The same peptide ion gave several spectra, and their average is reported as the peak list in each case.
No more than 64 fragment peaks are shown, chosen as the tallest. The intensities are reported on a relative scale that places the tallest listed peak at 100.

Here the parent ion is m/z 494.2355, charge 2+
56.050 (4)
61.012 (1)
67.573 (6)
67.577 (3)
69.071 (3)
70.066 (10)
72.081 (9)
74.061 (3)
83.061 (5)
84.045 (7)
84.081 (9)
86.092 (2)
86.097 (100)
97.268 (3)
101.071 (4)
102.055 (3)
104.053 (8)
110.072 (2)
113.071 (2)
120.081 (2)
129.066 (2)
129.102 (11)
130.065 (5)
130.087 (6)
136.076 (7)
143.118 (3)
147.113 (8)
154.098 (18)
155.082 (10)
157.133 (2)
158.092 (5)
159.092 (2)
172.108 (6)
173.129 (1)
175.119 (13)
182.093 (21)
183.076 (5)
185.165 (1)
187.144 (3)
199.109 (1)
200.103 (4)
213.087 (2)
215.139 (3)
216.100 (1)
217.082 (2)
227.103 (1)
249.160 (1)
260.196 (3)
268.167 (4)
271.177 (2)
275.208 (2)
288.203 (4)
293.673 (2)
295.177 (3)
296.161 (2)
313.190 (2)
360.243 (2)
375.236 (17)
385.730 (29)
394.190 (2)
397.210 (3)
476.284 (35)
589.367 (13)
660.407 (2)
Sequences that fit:
- QAIMM[Oxidation]SYK [0.55]
- QAIM[Oxidation]MSYK [0.45]
From protein: Uncharacterized protein YfjM (yfjM, P52128) | Location: 45-52 | Organism: Escherichia coli
Identified fragments (first sequence): L/I immonium (86.097); b2-H2O (182.093); y1-H2O (129.102); K-NH3 immonium (84.081); M immonium (104.053); y1 (147.113); Q-NH3 immonium (84.045); Y immonium (136.076); y1-NH3 (130.087); a2 (172.108); b2-NH3 (183.076); a1 (101.071); b2 (200.103); b3-H2O (295.177); y3 (397.210); b3-NH3 (296.161); b3 (313.190)

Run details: Material from Escherichia coli was analysed. Peptides were fragmented with HCD.